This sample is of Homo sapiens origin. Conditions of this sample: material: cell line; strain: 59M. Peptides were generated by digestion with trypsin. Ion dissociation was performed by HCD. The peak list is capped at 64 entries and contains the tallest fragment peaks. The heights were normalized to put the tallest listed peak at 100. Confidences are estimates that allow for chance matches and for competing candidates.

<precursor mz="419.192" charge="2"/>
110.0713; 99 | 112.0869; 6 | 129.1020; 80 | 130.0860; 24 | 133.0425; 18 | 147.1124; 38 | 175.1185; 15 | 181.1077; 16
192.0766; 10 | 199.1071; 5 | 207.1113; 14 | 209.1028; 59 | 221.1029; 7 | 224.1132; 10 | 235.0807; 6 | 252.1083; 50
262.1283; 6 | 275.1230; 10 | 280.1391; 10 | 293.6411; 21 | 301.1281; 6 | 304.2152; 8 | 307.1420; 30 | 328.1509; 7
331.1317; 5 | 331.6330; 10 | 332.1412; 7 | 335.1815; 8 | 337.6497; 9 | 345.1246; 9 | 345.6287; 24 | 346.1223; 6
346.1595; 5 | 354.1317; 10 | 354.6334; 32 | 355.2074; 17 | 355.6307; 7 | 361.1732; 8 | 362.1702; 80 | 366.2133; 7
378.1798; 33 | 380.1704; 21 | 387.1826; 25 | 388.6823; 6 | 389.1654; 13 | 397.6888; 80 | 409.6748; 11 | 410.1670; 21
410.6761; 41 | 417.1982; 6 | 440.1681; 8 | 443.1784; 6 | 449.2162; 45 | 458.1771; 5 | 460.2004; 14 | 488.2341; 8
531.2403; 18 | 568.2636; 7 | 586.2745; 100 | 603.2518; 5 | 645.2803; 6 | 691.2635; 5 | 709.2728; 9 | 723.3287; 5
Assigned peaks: y1 +K (147.1124), y2 +C[Carbamidomethyl] (307.1420), y3 +A (378.1798), y4 +A (449.2162), y5 +H (586.2745), y5++ (293.6411), y6 +H (723.3287), y6++ (362.1702), b2 +[Carbamyl]-AH (252.1083), b3 +H (389.1654), b4 +A (460.2004), b5 +A (531.2403), b6 +C[Carbamidomethyl] (691.2635), y1-H2O (129.1020), y1-NH3 (130.0860), a2 (224.1132), a3 (361.1732), p-NH3++ (410.6761), internal HA-CO (181.1077), internal HA (209.1028), internal HH (275.1230), internal HAA (280.1391), internal HHA (346.1595), internal HHAA (417.1982), internal HAAC[Carbamidomethyl] (440.1681), H immonium (110.0713), C(cam) immonium (133.0425)
Best hit: [Carbamyl]-AHHAAC[Carbamidomethyl]K
Posterior probability: 0.99
Other possibilities: none
Modified residues: carbamylation on the N-terminus and carbamidomethylation on C6 | Intensity explained: 65% | Bond coverage: 6 of 6